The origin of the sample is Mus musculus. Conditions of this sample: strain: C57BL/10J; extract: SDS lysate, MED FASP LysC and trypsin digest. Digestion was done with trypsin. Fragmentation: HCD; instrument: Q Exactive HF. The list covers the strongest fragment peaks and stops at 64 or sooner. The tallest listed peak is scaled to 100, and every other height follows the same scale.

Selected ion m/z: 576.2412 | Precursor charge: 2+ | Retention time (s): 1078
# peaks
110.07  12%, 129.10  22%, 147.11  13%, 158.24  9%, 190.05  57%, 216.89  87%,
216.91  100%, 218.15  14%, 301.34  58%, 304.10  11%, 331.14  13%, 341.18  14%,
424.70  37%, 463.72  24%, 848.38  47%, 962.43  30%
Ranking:
#1 (+42.01)-M(+15.99)NPNCARCGK 90%
Modifications: acetylation on the N-terminus and oxidation on M1 | Molecular formula: C43H74N16O15S3 | Protein: LIM and SH3 domain protein 1 (Lasp1, Q61792) | Neutral mass: 1150.468 Da
Labelled peaks: 190.05 -> b(1) | 848.38 -> y(8) | 424.70 -> y(8)^2 | 962.43 -> y(9) | 129.10 -> y(1)-H2O | 147.11 -> y(1) | 304.10 -> b(2)